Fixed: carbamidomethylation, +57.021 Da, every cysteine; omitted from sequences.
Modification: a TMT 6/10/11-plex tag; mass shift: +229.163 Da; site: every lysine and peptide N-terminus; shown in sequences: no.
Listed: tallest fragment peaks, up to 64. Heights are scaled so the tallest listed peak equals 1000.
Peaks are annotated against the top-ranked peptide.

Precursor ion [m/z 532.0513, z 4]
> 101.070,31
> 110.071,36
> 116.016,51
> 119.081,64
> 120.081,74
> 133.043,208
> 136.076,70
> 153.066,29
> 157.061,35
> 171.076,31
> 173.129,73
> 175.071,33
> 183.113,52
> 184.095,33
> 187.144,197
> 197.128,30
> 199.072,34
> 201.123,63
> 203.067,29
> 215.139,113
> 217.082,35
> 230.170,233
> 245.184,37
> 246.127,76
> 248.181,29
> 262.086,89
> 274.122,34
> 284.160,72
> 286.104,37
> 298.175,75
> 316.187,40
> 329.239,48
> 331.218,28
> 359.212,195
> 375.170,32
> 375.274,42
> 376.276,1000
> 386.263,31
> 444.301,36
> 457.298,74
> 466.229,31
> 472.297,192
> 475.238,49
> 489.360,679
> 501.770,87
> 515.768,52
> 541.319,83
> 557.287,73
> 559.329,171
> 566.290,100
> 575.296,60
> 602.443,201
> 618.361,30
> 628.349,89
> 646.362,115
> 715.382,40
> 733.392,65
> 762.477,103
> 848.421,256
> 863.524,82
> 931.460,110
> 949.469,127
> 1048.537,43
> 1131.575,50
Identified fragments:
376.276 y1
489.360 y2
245.184 y2(2+)
602.443 y3
762.477 y4
863.524 y5
359.212 b1
472.297 b2
559.329 b3
646.362 b4
733.392 b5
848.421 b6
949.469 b7
1048.537 b8
541.319 b3-H2O
628.349 b4-H2O
715.382 b5-H2O
931.460 b7-H2O
1131.575 b9-H2O
331.218 a1
444.301 a2
157.061 SS-H2O internal
173.129 LS-CO internal
175.071 SS internal
183.113 LS-H2O internal
187.144 TL-CO internal
197.128 TL-H2O internal
199.072 DT-H2O internal
201.123 LS internal
203.067 SD internal
215.139 TL internal
217.082 DT internal
246.127 CL-CO internal
262.086 TC internal
274.122 CL internal
298.175 TLT-H2O internal
316.187 TLT internal
375.170 LTC internal
133.043 immonium C(cam)
230.170 tag ion
Interpretation: ELSSSDTVTLTCLIK (confidence 0.99)
Modified residues: only the fixed ones | Precursor error: +0.3 ppm | Explained intensity: 81% | Backbone bonds with an ion: 13 of 14 | Precursor neutral mass: 2124.176 Da

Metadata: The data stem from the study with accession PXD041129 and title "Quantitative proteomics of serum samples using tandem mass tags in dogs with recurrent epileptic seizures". Species sampled: Canis lupus. Serum proteins reduced, alkylated, acetone precipitated, trypsin digested, TMT six-plex labeled, combined with internal standard pool; nanoLC C18 120 min gradient, Q Exactive Plus DDA Top8. Recorded for this sample: material: serum. The proteins underwent trypsin digestion.